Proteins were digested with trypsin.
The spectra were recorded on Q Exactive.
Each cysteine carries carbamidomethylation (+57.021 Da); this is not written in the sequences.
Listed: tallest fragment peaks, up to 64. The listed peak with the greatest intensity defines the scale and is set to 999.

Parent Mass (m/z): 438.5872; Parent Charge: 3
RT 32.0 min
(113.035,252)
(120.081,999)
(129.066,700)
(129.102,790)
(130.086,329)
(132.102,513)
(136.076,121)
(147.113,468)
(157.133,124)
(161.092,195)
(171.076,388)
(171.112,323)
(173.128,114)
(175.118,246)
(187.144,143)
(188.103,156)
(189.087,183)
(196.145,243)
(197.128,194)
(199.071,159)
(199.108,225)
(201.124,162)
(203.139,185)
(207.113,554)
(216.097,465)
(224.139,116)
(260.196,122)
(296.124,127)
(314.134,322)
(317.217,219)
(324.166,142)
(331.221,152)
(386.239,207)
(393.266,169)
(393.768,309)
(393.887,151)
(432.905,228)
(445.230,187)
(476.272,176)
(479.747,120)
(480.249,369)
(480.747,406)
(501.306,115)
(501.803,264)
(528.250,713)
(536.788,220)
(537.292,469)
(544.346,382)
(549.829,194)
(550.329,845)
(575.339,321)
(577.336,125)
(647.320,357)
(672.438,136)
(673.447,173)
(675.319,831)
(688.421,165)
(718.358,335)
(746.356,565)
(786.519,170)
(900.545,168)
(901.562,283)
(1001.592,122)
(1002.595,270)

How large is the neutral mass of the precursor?
The neutral mass is 1312.740 Da, from (m/z − 1.00728) × 3.

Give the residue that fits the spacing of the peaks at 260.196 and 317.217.
Taking the difference yields 57.021, in agreement with glycine (G), residue mass 57.021.

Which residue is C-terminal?
Lysine, K.

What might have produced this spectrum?
TNPTDLKNIGLK (prob. 0.99)

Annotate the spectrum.
129.102 = y1-H2O, 130.086 = y1-NH3, 147.113 = y1, 188.103 = a2, 199.071 = b2-NH3, 216.097 = b2, 260.196 = y2, 296.124 = b3-NH3, 317.217 = y3, 393.266 = y7++, 432.905 = parent-NH3+++, 501.306 = y9++, 544.346 = y5, 549.829 = y10++, 672.438 = y6, 900.545 = y8, 1001.592 = y9

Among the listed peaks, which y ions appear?
y1, y2, y3, y5, y6, y7, y8, y9 and y10.

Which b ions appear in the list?
b2.

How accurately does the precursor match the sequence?
The error is +3.6 ppm, given a calculated m/z of 438.5856.

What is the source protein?
Ferric uptake regulation protein (fur, Q9X6F0, Burkholderia cepacia), residues 2 to 13; number of other genes with the same peptide: 1.